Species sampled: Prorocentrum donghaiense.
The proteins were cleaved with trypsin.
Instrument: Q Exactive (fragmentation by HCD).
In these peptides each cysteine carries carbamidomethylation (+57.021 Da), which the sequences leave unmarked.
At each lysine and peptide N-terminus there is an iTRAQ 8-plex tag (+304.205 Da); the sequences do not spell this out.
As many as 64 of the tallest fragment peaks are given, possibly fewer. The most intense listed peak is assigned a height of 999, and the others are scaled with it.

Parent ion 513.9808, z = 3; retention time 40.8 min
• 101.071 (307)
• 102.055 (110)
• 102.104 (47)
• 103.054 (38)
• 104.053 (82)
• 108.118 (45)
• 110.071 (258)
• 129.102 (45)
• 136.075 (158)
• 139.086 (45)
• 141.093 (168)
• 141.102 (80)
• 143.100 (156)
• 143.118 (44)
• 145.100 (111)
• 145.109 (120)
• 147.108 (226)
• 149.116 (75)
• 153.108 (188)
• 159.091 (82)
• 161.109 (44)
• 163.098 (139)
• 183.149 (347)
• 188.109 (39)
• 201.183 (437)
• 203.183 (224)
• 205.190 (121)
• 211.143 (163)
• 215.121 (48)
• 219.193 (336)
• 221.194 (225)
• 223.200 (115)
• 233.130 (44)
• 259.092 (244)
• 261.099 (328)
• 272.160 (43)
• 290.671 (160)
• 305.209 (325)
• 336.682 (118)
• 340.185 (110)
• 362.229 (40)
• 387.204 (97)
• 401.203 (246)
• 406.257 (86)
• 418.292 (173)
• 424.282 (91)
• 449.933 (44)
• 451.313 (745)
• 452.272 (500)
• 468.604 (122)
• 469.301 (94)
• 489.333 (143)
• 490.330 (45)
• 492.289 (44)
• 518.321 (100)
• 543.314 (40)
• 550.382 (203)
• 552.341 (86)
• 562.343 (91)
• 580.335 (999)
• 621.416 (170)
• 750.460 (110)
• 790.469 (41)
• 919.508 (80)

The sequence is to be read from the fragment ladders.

The precursor at m/z 513.9808 with charge 3+ has a neutral mass of 1538.921 Da.

Here is the y series, read from the C-terminus and starting from water plus a proton (19.018):
y1 451.313: +432.295 = K(+304.21)
y2 550.382: +99.069 = V
y3 621.416: +71.034 = A
y4 750.460: +129.044 = E
Spacing between the final y ion and MH+: 789.47 = a gap that this step does not resolve

The b ions, taken from the N-terminus, build up from a proton (1.007):
b1 452.272: +451.265 = F with the terminal +304.21
b2 580.335: +128.063 = Q
b4 790.469: +210.134 = possibly L/I + P (order not shown)
b5 919.508: +129.039 = E
What remains between the final b ion and the whole peptide (MH+, less water)? 602.41 = a gap that this step does not resolve

What the steps support is FQ[210.134 Da]EAVK; they leave the rest open.

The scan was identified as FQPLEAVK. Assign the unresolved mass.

210.134 Da is PL, whose residues add up to 210.137.
The whole peptide comes to 1538.928 Da, against 1538.921 measured.

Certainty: 0.99
Assignments: b2 (580.335), y1 (451.313), b1 (452.272), cleaved tag (305.209), Imm-Q (101.071), y2 (550.382), y3 (621.416), y4 (750.460), Imm-E (102.055), internal PLE (340.185), a1 (424.282), a2 (552.341), b5 (919.508), b4 (790.469)